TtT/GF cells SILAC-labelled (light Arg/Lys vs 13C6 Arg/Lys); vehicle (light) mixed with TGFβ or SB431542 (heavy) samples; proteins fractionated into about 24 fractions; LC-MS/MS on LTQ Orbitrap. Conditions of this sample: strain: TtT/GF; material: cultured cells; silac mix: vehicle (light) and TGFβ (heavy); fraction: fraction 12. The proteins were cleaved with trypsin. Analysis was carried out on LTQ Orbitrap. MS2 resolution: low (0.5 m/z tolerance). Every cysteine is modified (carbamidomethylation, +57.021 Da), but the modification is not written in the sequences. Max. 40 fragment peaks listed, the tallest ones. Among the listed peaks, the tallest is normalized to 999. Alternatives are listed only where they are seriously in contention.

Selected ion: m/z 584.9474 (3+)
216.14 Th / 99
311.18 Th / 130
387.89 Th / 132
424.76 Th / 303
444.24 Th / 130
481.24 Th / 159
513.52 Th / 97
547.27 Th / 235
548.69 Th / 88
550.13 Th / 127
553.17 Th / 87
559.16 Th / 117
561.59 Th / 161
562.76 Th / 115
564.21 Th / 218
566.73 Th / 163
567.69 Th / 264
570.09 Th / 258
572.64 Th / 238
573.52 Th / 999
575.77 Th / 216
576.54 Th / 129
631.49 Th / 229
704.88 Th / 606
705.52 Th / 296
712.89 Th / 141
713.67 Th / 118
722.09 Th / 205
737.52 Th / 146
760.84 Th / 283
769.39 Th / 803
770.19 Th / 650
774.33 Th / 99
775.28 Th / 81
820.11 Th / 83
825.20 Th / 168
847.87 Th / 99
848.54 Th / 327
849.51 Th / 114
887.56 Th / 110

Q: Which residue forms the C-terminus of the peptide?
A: K (lysine).

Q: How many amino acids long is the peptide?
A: Length: 15 residues.

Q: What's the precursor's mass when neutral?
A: With 1.00728 as the proton mass, (m/z − 1.00728) × 3 = 1751.820 Da.

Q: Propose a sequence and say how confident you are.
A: NTEFYHIPTHSDASK[Label:13C(6)]
Est. probability: 0.99

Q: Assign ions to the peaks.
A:
769.39  y13++
704.88  y12++
848.54  y8
424.76  y8++
547.27  y14+++
631.49  y11++
722.09  b12++
481.24  y9++
712.89  b12-H2O++
444.24  b7-H2O++
311.18  y3
550.13  y10++
849.51  y8 isotope
774.33  b6-H2O
216.14  b2
513.52  y13+++ or y5
820.11  y14++

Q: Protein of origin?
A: PDZ and LIM domain protein 5 (Pdlim5, Q8CI51), residues 247 to 261.

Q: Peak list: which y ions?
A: y3, y8, y9, y10, y11, y12, y13 and y14.

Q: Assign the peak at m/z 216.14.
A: The ion b2 gives the peak at m/z 216.14; it corresponds to the first 2 residues (NT), charge 1+.